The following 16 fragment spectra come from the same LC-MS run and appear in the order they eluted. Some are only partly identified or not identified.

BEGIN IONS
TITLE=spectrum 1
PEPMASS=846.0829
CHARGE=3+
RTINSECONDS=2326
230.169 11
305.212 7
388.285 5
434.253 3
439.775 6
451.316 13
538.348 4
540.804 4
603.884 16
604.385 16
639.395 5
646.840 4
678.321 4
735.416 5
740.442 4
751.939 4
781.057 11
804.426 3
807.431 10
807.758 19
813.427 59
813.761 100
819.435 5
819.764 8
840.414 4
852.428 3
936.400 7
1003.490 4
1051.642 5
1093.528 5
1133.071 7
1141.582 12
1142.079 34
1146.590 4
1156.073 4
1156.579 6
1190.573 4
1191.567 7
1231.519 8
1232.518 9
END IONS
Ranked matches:
  [TMTpro]-TLTDEVNS[Phospho]PDSDRRDK[TMTpro] - 0.90
Calculated mass: 2535.2463 Da
Order taken from the database: T1-D4, E5-S8, P9-D10, S11-D12, R13-D15
Peak identities:
305.21  intact tag
439.78  y4^2
451.32  y1
540.80  y6^2
646.84  y8^2
735.42  b4
813.43  parent-98^3
813.76  parent-98^3 M+1
840.41  parent-17^3
852.43  y12-98^2
1146.59  b8-98

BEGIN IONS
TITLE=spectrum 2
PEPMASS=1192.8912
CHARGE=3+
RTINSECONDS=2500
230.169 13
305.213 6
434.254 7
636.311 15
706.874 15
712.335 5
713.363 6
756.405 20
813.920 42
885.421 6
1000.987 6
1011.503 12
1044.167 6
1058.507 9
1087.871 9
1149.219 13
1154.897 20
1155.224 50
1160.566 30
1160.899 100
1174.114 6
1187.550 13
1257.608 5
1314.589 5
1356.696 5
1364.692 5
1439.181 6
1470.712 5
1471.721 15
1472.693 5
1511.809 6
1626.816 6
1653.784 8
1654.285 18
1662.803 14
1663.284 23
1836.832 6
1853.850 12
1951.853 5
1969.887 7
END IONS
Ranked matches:
  [TMTpro]-ESDTK[TMTpro]NEVNGTSEDIK[TMTpro]SEGDTQS[Phospho]N - 0.45
  [TMTpro]-ESDTK[TMTpro]NEVNGTSEDIK[TMTpro]S[Phospho]EGDTQSN - 0.20
  [TMTpro]-ESDTK[TMTpro]NEVNGTSEDIK[TMTpro]SEGDT[Phospho]QSN - 0.15
The doubt is over which residue is modified.
Peak identities, taking the likeliest candidate:
305.21  intact tag
434.25  b1
636.31  b3
706.87  b7^2
756.41  b8^2
1364.69  y10-98
1511.81  b8
1853.85  y15-98

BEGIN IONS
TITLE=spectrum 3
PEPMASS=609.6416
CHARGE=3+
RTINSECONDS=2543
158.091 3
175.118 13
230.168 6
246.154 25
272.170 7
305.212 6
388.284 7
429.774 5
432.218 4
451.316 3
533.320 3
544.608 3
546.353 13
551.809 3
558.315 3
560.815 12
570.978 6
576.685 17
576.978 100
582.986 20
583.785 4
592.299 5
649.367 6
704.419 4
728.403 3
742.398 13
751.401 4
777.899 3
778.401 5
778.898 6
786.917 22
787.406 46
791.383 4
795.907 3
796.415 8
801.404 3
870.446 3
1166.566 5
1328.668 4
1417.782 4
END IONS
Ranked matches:
  [Acetyl]-AK[TMTpro]PC[Carbamidomethyl]GVRLS[Phospho]GEAR - 0.90
Calculated mass: 1825.9195 Da
Order taken from the database: A1-K2, P3-R7, L8-S9, G10-E11
Peak identities:
158.09  y1-17
175.12  y1
246.15  y2
305.21  intact tag
432.22  y4
546.35  b2
558.32  b7^2
576.98  parent-98^3
592.30  y11-98^2
649.37  b9-98^2
742.40  b11-98^2
791.38  b11^2

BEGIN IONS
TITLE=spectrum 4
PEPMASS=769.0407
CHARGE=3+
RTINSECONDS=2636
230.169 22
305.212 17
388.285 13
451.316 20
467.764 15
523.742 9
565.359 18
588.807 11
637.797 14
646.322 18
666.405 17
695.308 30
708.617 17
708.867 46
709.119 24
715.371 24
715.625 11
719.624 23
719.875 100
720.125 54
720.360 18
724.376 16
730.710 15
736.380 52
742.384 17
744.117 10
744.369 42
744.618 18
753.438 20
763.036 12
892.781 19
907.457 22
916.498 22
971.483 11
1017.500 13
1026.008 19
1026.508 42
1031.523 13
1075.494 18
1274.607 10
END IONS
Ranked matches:
  [TMTpro]-SRS[Phospho]TTELDDYSTNK[TMTpro] - 0.35
  [TMTpro]-S[Phospho]RSTTELDDYSTNK[TMTpro] - 0.25
  [TMTpro]-SRSTT[Phospho]ELDDYSTNK[TMTpro] - 0.20
  [TMTpro]-SRST[Phospho]TELDDYSTNK[TMTpro] - 0.15
The doubt is over which residue is modified.
Peak identities, taking the likeliest candidate:
305.21  intact tag
451.32  y1
523.74  b6^2
565.36  y2
588.81  b8-98^2
637.80  b8^2
646.32  b9-98^2
666.41  y3
695.31  b9^2
736.38  parent-98^3
753.44  y4
763.04  parent-18^3
916.50  y5
1031.52  y6

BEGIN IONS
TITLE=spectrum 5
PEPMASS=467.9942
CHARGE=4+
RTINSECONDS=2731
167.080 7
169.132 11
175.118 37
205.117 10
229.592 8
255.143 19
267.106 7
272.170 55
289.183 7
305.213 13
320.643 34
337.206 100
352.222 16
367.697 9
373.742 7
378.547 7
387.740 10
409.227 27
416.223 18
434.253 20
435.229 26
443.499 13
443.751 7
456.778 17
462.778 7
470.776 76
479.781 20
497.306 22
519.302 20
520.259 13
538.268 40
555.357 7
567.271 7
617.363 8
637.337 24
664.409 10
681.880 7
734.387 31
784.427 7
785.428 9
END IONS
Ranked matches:
  [TMTpro]-ELRAPS[Phospho]PPVEHPR - 0.99
Calculated mass: 1867.9630 Da
Order taken from the database: L2-R3, P5-S6
Peak identities:
175.12  y1
205.12  y3^2
255.14  y2-17
267.11  internal EH
272.17  y2
305.21  intact tag
352.22  b3^2
367.70  y6^2
387.74  b4^2
409.23  y3
416.22  y7^2
434.25  b1
443.50  parent-98^4
443.75  parent-98^4 M+1
470.78  b6-98^2
519.30  b7-98^2
520.26  y4-18
538.27  y4
617.36  b9-98^2
637.34  y5
681.88  b10-98^2
734.39  y6

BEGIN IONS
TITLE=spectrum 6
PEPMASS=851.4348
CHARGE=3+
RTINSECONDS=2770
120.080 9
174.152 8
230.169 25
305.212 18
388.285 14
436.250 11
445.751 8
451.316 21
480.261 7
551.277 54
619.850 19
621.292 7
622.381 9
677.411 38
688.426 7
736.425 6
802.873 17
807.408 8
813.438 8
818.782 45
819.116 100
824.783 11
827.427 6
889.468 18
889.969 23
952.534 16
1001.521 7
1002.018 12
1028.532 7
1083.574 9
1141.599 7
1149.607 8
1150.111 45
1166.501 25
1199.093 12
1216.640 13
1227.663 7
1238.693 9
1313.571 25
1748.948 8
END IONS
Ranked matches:
  [TMTpro]-MDPSAK[TMTpro]PSASQS[Phospho]PEK[TMTpro] - 0.75
  [TMTpro]-MDPSAK[TMTpro]PSAS[Phospho]QSPEK[TMTpro] - 0.10
  [TMTpro]-MDPSAK[TMTpro]PS[Phospho]ASQSPEK[TMTpro] - 0.05
The doubt is over which residue is modified.
Peak identities, taking the likeliest candidate:
305.21  intact tag
436.25  b1
451.32  y1
551.28  b2
619.85  b6^2
677.41  y3
688.43  internal PSAK[TMTpro]
818.78  parent-98^3
819.12  parent-98^3 M+1
889.47  b12-98^2
889.97  b12-98^2 M+1
952.53  y13-98^2
1001.52  y13^2
1002.02  y13^2 M+1
1216.64  y9-98
1238.69  b6

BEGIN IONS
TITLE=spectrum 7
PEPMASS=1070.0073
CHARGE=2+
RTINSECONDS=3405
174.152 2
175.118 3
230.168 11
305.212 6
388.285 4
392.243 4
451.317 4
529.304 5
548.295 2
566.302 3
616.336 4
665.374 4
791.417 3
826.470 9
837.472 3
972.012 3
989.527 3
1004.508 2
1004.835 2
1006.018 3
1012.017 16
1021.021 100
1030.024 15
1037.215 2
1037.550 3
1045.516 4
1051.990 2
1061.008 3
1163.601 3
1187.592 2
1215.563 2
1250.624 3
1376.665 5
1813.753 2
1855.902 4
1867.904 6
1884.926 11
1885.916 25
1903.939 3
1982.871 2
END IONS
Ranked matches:
  [TMTpro]-SSSVGS[Phospho]SSSYPISPAVSR - 0.95
Calculated mass: 2138.0217 Da
Order taken from the database: G5-S6, P11-I12, P14-S17
Peak identities:
175.12  y1
305.21  intact tag
392.24  b1
529.30  y5
548.30  b3-18
566.30  b3
616.34  y6
665.37  b4
791.42  b6-98
826.47  y8
989.53  y9
1021.02  parent-98^2
1061.01  parent-18^2
1163.60  y11
1215.56  b10-98
1250.62  y12
1376.67  y14-98

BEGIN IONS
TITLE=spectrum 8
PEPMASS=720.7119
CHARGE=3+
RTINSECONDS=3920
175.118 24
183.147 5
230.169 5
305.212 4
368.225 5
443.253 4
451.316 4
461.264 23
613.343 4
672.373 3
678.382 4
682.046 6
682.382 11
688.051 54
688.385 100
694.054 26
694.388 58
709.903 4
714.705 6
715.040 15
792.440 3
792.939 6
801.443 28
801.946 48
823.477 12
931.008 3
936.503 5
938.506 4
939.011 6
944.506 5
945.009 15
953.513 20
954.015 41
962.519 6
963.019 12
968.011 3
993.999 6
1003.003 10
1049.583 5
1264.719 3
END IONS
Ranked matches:
  [TMTpro]-SS[Phospho]PSHTISRPIPMPIR - 0.65
  [TMTpro]-S[Phospho]SPSHTISRPIPMPIR - 0.20
The doubt is over which residue is modified.
Peak identities, taking the likeliest candidate:
175.12  y1
305.21  intact tag
368.23  y3-17
461.26  b2-98
613.34  y5
688.05  parent-98^3
688.39  parent-98^3 M+1
714.71  parent-18^3
715.04  parent-17^3
792.44  y14-18^2
792.94  y14-17^2
801.44  y14^2
801.95  y14^2 M+1
823.48  y7
1049.58  y9-17

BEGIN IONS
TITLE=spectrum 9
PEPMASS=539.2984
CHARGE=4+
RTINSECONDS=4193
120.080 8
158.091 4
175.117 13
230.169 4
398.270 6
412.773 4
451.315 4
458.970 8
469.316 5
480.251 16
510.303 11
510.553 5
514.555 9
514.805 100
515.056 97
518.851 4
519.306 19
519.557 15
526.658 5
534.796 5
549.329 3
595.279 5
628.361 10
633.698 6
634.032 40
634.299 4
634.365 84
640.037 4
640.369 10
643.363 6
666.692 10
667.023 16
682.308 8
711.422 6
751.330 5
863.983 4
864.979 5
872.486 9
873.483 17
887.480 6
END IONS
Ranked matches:
  [TMTpro]-SK[TMTpro]LVRLS[Phospho]SDSFAR - 0.90
  [TMTpro]-SK[TMTpro]LVRLSS[Phospho]DSFAR - 0.10
The doubt is over which residue is modified.
Calculated mass: 2153.1855 Da
Order taken from the database: S1-K2, L6-S7, S10-A12
Peak identities, taking the likeliest candidate:
120.08  imm. F
158.09  y1-17
175.12  y1
398.27  b5^3
412.77  b2^2
469.32  b3^2
480.25  y4
514.81  parent-98^4
515.06  parent-98^4 M+1
518.85  b4^2
534.80  parent-18^4
595.28  y5
682.31  y6
751.33  y7-98
872.49  b10-18^2

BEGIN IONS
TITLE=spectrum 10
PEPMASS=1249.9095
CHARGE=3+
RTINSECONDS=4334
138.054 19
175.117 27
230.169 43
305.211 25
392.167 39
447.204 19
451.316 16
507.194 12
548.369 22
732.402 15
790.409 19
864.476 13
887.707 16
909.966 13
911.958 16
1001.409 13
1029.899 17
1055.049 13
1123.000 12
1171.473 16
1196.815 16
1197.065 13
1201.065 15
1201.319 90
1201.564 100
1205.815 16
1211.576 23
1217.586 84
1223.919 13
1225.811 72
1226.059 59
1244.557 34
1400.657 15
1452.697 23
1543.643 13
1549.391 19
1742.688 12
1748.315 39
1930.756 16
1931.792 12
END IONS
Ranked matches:
  [TMTpro]-K[TMTpro]DS[Phospho]EEEVSLLGSQDIEEGNHQVEDGC[Carbamidomethyl]R - 0.50
  [TMTpro]-K[TMTpro]DSEEEVS[Phospho]LLGSQDIEEGNHQVEDGC[Carbamidomethyl]R - 0.05
The doubt is over which residue is modified.
Peak identities, taking the likeliest candidate:
175.12  y1
305.21  intact tag
392.17  y3
507.19  y4
909.97  b10^2
1171.47  y10

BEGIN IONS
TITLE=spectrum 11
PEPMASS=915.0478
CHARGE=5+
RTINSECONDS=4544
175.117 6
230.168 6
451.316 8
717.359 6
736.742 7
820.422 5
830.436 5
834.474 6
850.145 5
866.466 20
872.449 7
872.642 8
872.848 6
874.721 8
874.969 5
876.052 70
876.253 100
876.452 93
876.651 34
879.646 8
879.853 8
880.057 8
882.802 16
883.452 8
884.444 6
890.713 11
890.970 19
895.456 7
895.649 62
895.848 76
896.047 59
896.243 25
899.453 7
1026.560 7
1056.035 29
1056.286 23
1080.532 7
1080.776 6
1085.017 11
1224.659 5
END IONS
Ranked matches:
  [TMTpro]-NRPPLPAGTNS[Phospho]K[TMTpro]GPPDFS[Phospho]SDEEREPTPVLGSGAAAAGR - 0.15
  [TMTpro]-NRPPLPAGTNS[Phospho]K[TMTpro]GPPDFSS[Phospho]DEEREPTPVLGSGAAAAGR - 0.15
  [TMTpro]-NRPPLPAGTNSK[TMTpro]GPPDFS[Phospho]S[Phospho]DEEREPTPVLGSGAAAAGR - 0.10
  [TMTpro]-NRPPLPAGT[Phospho]NSK[TMTpro]GPPDFS[Phospho]SDEEREPTPVLGSGAAAAGR - 0.05
The doubt is over which residue is modified.
Peak identities, taking the likeliest candidate:
175.12  y1
717.36  y9
830.44  y10
884.44  y18^2
1026.56  y12
1224.66  y14

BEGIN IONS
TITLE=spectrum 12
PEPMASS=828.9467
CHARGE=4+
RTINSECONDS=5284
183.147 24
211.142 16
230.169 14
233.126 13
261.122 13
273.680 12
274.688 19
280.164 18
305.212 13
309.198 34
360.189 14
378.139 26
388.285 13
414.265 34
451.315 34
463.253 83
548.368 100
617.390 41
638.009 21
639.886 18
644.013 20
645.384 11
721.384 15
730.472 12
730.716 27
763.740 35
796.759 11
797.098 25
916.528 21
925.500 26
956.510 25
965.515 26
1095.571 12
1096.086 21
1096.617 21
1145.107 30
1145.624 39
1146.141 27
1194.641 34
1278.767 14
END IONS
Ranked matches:
  [TMTpro]-QSTK[TMTpro]RS[Phospho]PQQTVPYVVPLS[Phospho]PK[TMTpro] - 0.70
  [TMTpro]-QS[Phospho]TK[TMTpro]RSPQQTVPYVVPLS[Phospho]PK[TMTpro] - 0.15
The doubt is over which residue is modified.
Peak identities, taking the likeliest candidate:
183.15  internal PL-28
211.14  internal PL
233.13  internal PY-28
261.12  internal PY
274.69  y2^2
305.21  intact tag
309.20  y3-98^2
360.19  internal VPY
378.14  internal PLS[Phospho]
414.27  y5-98^2
451.32  y1
463.25  y5^2
548.37  y2
617.39  y3-98
639.89  b6-98^2
644.01  b11^3
730.47  y4-98
730.72  b13^3
763.74  b14^3
796.76  b15^3
797.10  b15^3 M+1
916.53  b11-98^2
925.50  y5
956.51  b11-18^2
965.52  b11^2
1095.57  b13^2
1145.11  b14^2
1194.64  b15^2
1278.77  b6-98

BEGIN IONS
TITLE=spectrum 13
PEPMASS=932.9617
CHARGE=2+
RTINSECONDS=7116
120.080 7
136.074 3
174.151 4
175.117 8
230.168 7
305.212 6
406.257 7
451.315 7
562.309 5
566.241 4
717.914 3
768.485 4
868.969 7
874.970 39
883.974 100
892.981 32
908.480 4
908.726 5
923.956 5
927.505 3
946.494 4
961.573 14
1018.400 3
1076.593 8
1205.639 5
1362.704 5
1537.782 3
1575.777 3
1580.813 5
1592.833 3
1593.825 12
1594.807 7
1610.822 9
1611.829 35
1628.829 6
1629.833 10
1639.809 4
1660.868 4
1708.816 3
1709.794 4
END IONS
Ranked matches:
  [TMTpro]-TSS[Phospho]EDNLYLAVLR - 0.65
  [TMTpro]-TS[Phospho]SEDNLYLAVLR - 0.30
The doubt is over which residue is modified.
Peak identities, taking the likeliest candidate:
136.07  imm. Y
175.12  y1
305.21  intact tag
406.26  b1
562.31  b3-98
883.97  parent-98^2
923.96  parent-18^2
961.57  y8
1018.40  b6
1076.59  y9
1205.64  y10
1592.83  b12-98

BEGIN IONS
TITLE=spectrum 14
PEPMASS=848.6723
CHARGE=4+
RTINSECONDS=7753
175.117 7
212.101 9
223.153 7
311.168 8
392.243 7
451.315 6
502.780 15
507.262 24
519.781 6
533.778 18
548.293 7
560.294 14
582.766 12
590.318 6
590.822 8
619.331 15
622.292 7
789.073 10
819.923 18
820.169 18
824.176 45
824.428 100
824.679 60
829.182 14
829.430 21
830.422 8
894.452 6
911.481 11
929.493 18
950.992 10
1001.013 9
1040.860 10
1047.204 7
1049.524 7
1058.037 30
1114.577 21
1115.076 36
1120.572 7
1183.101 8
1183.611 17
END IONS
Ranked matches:
  [TMTpro]-SSS[Phospho]APNVHINTIEPVNIDDLIRDQGFR - 0.55
  [TMTpro]-SS[Phospho]SAPNVHINTIEPVNIDDLIRDQGFR - 0.40
The doubt is over which residue is modified.
Peak identities, taking the likeliest candidate:
175.12  y1
212.10  internal PN
311.17  internal PNV
392.24  b1
502.78  y8^2
507.26  y4
533.78  b8-98^2
548.29  b3-98
560.29  y9^2
582.77  b8^2
590.32  b9-98^2
590.82  b9-98^2 M+1
619.33  b4-98
622.29  y5
789.07  y20^3
824.18  parent-98^4
824.43  parent-98^4 M+1
824.68  parent-98^4 M+2
829.43  y14^2
830.42  b6-98
929.49  b7-98
1001.01  y17^2
1049.52  y18-17^2
1058.04  y18^2
1114.58  y19^2
1115.08  y19^2 M+1
1183.10  y20^2
1183.61  y20^2 M+1

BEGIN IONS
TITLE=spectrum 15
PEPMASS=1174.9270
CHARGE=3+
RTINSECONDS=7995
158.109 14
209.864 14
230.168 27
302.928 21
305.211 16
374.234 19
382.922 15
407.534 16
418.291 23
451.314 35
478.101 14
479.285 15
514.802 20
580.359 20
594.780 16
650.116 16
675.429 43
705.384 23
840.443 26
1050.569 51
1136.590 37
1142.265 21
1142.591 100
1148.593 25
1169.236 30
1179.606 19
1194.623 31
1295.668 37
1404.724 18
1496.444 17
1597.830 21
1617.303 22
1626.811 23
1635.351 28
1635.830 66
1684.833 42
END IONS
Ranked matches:
  [TMTpro]-S[Phospho]LMSISNAGSGLLSHSSTLTGSPIMEEK[TMTpro] - 0.60
  [TMTpro]-SLMS[Phospho]ISNAGSGLLSHSSTLTGSPIMEEK[TMTpro] - 0.25
  [TMTpro]-SLMSIS[Phospho]NAGSGLLSHSSTLTGSPIMEEK[TMTpro] - 0.05
The doubt is over which residue is modified.
Peak identities, taking the likeliest candidate:
305.21  intact tag
451.31  y1
580.36  y2
705.38  b4-98
840.44  y4
1050.57  y6
1142.27  parent-98^3
1169.24  parent-17^3
1194.62  y8
1295.67  y9
1404.72  b12-98

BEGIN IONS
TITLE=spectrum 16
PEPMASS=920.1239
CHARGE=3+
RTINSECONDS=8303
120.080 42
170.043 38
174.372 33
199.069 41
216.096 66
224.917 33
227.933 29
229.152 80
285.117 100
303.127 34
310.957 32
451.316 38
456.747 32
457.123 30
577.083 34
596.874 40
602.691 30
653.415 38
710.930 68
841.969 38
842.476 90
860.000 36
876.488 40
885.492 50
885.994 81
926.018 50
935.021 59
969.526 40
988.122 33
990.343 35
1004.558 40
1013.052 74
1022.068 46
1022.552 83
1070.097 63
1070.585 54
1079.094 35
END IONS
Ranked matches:
  [TMTpro]-NIVEK[TMTpro]IDFDSVSSIMASS[Phospho]Q - 0.60
  [TMTpro]-NIVEK[TMTpro]IDFDS[Phospho]VSSIMASSQ - 0.20
  [TMTpro]-NIVEK[TMTpro]IDFDSVSSIMAS[Phospho]SQ - 0.05
  [TMTpro]-NIVEK[TMTpro]IDFDSVS[Phospho]SIMASSQ - 0.05
The doubt is over which residue is modified.
Peak identities, taking the likeliest candidate:
120.08  imm. F
216.10  y2-98
303.13  y3-98
596.87  b5^2
653.42  b6^2
710.93  b7^2
841.97  b9^2
876.49  b10-18^2
885.49  b10^2
885.99  b10^2 M+1
926.02  b11-18^2
935.02  b11^2
969.53  b12-18^2
1013.05  b13-18^2
1022.07  b13^2
1070.10  b14-17^2

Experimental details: Organisms in this study: Homo sapiens and Bos taurus. Conditions of this sample: strain: Expi293; material: cell line tryptic peptides; treatment: pooled quench conditions; extract: phosphopeptide enriched (Zr IMAC); pooled channels: Tris, hydroxylamine, methylamine quench. Cleavage enzyme: trypsin. The measurements used Orbitrap Ascend as the mass spectrometer and HCD for fragmentation.